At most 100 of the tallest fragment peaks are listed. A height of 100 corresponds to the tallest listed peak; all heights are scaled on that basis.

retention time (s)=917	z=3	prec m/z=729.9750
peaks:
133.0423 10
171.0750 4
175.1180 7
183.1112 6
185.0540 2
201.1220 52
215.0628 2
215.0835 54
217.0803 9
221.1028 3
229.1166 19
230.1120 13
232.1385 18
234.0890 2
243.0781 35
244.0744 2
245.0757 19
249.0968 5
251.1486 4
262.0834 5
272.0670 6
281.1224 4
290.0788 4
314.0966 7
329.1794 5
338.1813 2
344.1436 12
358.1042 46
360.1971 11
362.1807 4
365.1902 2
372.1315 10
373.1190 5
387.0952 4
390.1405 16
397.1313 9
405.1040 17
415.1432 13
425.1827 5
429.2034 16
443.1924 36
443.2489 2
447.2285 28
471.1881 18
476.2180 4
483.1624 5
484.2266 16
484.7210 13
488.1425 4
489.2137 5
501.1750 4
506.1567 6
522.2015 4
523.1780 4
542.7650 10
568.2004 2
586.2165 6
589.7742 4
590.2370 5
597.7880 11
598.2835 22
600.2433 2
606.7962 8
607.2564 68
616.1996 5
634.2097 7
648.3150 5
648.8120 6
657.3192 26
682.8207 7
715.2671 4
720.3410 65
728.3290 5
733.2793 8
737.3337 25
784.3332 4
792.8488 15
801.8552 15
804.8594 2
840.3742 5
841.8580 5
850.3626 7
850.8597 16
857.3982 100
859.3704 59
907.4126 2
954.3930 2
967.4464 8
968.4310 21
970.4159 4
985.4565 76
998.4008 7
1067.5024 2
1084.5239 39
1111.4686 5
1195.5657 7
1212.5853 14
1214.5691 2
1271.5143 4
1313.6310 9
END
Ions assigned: 175.1180 -> y1, 232.1385 -> y2, 360.1971 -> y3, 447.2285 -> y4, 607.2564 -> y5, 720.3410 -> y6, 857.3982 -> y7, 429.2034 -> y7^2, 985.4565 -> y8, 1084.5239 -> y9, 542.7650 -> y9^2, 1212.5853 -> y10, 606.7962 -> y10^2, 1313.6310 -> y11, 657.3192 -> y11^2, 737.3337 -> y12^2, 801.8552 -> y13^2, 859.3704 -> y14^2, 243.0781 -> b2, 358.1042 -> b3, 471.1881 -> b4, 586.2165 -> b5, 590.2370 -> y5-NH3, 840.3742 -> y7-NH3, 967.4464 -> y8-H2O, 968.4310 -> y8-NH3, 484.2266 -> y8-H2O^2, 484.7210 -> y8-NH3^2, 1067.5024 -> y9-NH3, 1195.5657 -> y10-NH3, 597.7880 -> y10-H2O^2, 598.2835 -> y10-NH3^2, 648.3150 -> y11-H2O^2, 648.8120 -> y11-NH3^2, 728.3290 -> y12-H2O^2, 792.8488 -> y13-H2O^2, 850.3626 -> y14-H2O^2, 850.8597 -> y14-NH3^2, 568.2004 -> b5-H2O, 998.4008 -> b17-H2O^2, 215.0835 -> a2, 443.1924 -> a4, 201.1220 -> internal-DI-CO, 217.0803 -> internal-DE-CO, 229.1166 -> internal-DI, 230.1120 -> internal-TQ, 234.0890 -> internal-C(+57.02)T-CO, 244.0744 -> internal-C(+57.02)T-H2O, 245.0757 -> internal-DE, 251.1486 -> internal-HL, 262.0834 -> internal-C(+57.02)T, 272.0670 -> internal-EC(+57.02)-H2O, 290.0788 -> internal-EC(+57.02), 329.1794 -> internal-TQV, 344.1436 -> internal-DID, 365.1902 -> internal-VQH, 372.1315 -> internal-C(+57.02)TQ-H2O, 387.0952 -> internal-DEC(+57.02)-H2O, 390.1405 -> internal-C(+57.02)TQ, 405.1040 -> internal-DEC(+57.02), 489.2137 -> internal-C(+57.02)TQV, 133.0423 -> imm(C(cam))
Candidates, best first:
1. C(+39.99)VDIDEC(+57.02)TQVQHLC(+57.02)SQGR: 75%
2. other: 25%

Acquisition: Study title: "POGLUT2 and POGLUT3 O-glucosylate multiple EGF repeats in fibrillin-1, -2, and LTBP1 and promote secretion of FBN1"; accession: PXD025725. The sample was sourced from Homo sapiens. Sample details: strain: HEK293T; material: recombinant protein purified from conditioned medium; genotype: wild type; protein: LTBP1. The digestion used trypsin. Recorded with HCD fragmentation (instrument: Q Exactive).